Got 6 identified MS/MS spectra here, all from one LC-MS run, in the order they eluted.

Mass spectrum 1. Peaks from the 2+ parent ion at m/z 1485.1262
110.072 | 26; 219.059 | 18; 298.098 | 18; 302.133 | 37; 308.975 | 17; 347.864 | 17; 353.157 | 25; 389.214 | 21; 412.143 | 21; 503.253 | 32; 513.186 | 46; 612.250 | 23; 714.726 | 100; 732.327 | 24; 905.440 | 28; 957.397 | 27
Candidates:
  NTHC[Carbamidomethyl]VNNNQNDNIQNTNNQNDNNQK: high, 90%
Assigned peaks: 513.186 b4 | 503.253 y4 | 957.397 y8-NH3 | 110.072 imm H | 353.157 b3 | 732.327 y6 | 612.250 b5 | 389.214 y3 | 298.098 int. HC[Carbamidomethyl]

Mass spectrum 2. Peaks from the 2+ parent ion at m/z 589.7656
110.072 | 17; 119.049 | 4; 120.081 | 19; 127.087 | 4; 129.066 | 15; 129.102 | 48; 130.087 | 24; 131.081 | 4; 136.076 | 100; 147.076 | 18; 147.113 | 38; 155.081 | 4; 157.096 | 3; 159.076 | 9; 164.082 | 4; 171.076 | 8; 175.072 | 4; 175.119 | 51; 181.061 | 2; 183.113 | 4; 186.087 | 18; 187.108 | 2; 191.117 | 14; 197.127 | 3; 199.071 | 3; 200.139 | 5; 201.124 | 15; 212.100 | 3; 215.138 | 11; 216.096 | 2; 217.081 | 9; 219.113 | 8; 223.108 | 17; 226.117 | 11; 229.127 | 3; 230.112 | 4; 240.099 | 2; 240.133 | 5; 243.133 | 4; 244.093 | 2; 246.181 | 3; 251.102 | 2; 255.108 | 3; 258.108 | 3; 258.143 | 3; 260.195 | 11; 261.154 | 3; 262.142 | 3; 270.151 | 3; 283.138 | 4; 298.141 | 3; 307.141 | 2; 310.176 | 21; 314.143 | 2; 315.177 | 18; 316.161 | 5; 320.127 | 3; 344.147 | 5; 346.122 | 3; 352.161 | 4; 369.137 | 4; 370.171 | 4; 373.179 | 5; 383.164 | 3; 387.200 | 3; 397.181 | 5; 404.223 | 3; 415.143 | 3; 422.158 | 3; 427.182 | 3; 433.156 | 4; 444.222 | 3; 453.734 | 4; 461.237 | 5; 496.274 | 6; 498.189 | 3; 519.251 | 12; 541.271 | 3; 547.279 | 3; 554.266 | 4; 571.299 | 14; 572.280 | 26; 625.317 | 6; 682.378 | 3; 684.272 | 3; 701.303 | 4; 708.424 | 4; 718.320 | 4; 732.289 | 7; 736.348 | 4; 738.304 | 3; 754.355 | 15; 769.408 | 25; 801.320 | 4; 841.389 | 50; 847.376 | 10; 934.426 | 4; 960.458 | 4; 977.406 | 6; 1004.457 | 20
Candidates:
  SSYSEESVYK: very high, 99%
Assigned peaks: 136.076 imm Y | 841.389 y7 | 129.102 y1-H2O | 147.113 y1 | 130.087 y1-NH3 | 310.176 y2 | 1004.457 y8 | 147.076 a2 | 754.355 y6 | 496.274 y4 | 625.317 y5 | 433.156 int. SEES | 175.072 b2 | 736.348 y6-H2O | 346.122 int. SEE | 320.127 b3-H2O

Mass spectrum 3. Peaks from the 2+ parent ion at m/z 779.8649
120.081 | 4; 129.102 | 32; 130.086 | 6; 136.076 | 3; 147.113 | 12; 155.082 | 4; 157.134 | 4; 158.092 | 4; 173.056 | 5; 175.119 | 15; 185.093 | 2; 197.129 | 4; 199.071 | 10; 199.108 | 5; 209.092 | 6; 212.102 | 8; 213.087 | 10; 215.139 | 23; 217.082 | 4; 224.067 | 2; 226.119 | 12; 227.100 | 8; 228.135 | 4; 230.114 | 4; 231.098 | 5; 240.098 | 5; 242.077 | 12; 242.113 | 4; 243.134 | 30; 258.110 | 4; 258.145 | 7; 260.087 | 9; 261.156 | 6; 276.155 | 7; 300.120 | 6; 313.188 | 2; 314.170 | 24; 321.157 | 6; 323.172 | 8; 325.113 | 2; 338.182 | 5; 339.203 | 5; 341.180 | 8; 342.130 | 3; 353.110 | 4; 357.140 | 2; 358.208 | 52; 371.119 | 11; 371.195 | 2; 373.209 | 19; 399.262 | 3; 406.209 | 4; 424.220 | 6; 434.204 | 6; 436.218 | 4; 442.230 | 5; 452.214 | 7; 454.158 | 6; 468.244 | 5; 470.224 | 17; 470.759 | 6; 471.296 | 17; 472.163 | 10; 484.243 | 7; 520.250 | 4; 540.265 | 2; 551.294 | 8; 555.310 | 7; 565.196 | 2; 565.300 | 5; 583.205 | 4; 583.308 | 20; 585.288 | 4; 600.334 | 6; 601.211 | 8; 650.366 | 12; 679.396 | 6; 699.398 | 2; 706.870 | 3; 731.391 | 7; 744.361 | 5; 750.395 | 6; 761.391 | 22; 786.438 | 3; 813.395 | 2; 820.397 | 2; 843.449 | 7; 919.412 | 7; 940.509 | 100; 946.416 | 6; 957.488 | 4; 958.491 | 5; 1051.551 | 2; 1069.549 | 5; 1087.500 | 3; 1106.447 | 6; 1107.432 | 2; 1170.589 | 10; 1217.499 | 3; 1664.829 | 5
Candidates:
  DGSETEPGSVELPNK: very high, 99%
Assigned peaks: 940.509 y9 | 358.208 y3 | 129.102 y1-H2O | 583.308 y5-NH3 | 471.296 y4 | 470.224 int. PGSVE | 147.113 y1 | 242.077 b3-H2O | 371.119 b4-H2O | 1170.589 y11 | 472.163 b5-H2O | 260.087 b3 | 341.180 y3-NH3 | 601.211 b6-H2O | 843.449 y8 | 130.086 y1-NH3 | 261.156 y2 | 600.334 y5 | 470.759 y9++ | 173.056 b2 | 1069.549 y10 | 242.113 int. PGS | 786.438 y7 | 1051.551 y10-H2O | 699.398 y6

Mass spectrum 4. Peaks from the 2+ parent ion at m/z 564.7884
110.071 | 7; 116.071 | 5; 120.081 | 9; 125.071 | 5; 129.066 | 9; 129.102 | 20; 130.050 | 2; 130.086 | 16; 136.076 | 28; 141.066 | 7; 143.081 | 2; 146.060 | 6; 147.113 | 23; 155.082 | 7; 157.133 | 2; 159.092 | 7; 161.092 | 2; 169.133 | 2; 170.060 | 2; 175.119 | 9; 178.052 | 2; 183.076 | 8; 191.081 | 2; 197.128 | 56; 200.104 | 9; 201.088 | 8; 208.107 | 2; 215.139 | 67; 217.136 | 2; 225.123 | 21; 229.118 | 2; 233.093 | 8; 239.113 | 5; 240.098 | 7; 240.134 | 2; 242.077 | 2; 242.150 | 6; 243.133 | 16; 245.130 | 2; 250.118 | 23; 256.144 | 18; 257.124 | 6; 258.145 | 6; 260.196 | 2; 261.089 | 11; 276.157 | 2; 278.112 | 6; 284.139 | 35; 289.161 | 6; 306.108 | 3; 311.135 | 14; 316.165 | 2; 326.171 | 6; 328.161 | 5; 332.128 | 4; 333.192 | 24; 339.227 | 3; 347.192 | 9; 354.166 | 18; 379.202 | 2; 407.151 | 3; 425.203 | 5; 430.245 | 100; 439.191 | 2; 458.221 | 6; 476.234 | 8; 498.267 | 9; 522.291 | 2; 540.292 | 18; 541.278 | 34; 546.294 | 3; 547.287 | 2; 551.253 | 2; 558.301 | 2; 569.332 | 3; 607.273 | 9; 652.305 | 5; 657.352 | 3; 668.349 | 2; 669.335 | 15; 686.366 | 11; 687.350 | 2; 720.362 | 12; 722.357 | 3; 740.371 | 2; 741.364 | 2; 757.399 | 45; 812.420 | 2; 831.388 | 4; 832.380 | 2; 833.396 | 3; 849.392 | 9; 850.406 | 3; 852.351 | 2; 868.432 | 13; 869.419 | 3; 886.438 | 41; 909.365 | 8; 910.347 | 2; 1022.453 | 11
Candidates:
  ELEAQQPWK: very high, 99%
Assigned peaks: 430.245 y3 | 215.139 a2 | 757.399 y6 | 886.438 y7 | 284.139 int. PW | 541.278 y4-NH3 | 333.192 y2 | 147.113 y1 | 225.123 b2-H2O | 129.102 y1-H2O | 256.144 int. PW-CO | 354.166 b3-H2O | 540.292 y4-H2O | 243.133 b2 | 130.086 y1-NH3 | 669.335 y5-NH3 | 868.432 y7-H2O | 686.366 y5 | 200.104 int. AQ | 183.076 int. EA-H2O | 201.088 int. EA | 159.092 imm W | 257.124 int. QQ | 328.161 int. AQQ | 425.203 b4-H2O | 869.419 y7-NH3 | 558.301 y4 | 316.165 y2-NH3 | 740.371 y6-NH3 | 379.202 y6++
Probable co-eluting peptide: NYELMEAEK/2 at m/z 563.76, with 276.157 y2 | 278.112 b2 | 347.192 y3 | 476.234 y4 | 607.273 y5 | 720.362 y6

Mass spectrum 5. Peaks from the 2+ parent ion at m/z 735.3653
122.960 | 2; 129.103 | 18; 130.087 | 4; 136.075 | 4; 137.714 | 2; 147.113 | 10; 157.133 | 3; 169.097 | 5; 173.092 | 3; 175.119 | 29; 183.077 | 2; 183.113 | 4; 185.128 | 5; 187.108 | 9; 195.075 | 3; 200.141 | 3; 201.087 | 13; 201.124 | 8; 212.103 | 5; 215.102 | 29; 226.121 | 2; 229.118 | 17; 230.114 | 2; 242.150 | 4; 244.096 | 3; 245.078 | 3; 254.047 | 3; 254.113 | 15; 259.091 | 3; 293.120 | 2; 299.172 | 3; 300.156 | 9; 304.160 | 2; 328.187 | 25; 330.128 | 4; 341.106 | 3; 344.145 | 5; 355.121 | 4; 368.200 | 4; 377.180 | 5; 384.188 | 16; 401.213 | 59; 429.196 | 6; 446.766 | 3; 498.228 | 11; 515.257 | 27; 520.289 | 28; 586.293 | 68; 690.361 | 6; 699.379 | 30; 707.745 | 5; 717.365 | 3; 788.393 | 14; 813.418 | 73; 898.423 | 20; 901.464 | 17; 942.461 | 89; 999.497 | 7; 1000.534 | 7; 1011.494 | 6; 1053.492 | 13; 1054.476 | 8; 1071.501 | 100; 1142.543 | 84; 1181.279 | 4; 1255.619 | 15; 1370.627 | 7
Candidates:
  VDLAEENLANPER: very high, 99%
Assigned peaks: 1071.501 y9 | 942.461 y8 | 1142.543 y10 | 813.418 y7 | 586.293 y5 | 401.213 y3 | 699.379 y6 | 175.119 y1 | 215.102 b2 | 515.257 y4 | 328.187 b3 | 229.118 int. DL | 384.188 y3-NH3 | 1255.619 y11 | 1053.492 y9-H2O | 201.087 int. AE | 498.228 y4-NH3 | 300.156 int. DLA | 187.108 a2 | 1054.476 y9-NH3 | 201.124 int. DL-CO | 429.196 int. DLAE | 212.103 int. NP | 185.128 int. LA | 330.128 int. AEE | 157.133 int. LA-CO | 299.172 int. NLA | 259.091 int. EE | 173.092 int. AE-CO | 304.160 y2 | 183.077 int. AE-H2O

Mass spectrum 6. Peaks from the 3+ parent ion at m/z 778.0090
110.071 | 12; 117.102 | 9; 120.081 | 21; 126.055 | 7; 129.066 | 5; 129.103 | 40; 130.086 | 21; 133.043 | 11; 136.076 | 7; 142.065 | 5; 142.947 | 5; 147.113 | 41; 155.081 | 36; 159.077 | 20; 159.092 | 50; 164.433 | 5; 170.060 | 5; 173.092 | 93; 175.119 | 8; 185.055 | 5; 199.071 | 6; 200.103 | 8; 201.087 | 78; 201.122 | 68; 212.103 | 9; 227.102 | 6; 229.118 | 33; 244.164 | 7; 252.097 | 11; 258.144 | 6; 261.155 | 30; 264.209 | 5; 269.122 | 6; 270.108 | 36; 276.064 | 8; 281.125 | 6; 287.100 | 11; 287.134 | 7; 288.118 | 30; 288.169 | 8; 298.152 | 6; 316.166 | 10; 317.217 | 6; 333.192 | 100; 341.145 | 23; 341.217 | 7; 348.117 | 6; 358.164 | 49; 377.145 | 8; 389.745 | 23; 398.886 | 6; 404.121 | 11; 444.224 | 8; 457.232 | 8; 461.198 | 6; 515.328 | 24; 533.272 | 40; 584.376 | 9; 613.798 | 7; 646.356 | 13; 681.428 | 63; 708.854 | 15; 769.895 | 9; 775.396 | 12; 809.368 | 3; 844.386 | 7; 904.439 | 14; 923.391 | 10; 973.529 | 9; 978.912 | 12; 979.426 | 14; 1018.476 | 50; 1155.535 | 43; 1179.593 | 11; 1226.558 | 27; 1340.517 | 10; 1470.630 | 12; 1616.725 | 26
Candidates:
  AESAQNDFNEAHNEEIAEWK: very high, 99%
Assigned peaks: 333.192 y2 | 173.092 a2 | 201.087 b2 | 159.092 imm W | 1018.476 y8 | 1155.535 y9 | 147.113 y1 | 533.272 y4 | 129.103 y1-H2O | 270.108 b3-H2O | 288.118 b3 | 1226.558 y10 | 1616.725 y13 | 341.145 b4-H2O | 120.081 imm F | 130.086 y1-NH3 | 159.077 int. SA | 904.439 y7 | 646.356 y5 | 775.396 y6 | 978.912 y16-NH3++ | 110.071 imm H | 316.166 y2-NH3 | 923.391 y15++ | 377.145 int. NDF | 444.224 y3-H2O | 200.103 int. AQ | 287.134 int. SAQ | 613.798 y10++ | 269.122 int. SAQ-H2O

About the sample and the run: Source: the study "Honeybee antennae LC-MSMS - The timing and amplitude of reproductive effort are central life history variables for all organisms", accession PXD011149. The material is from Apis mellifera. For digestion, trypsin was used. Instrument used: Q Exactive.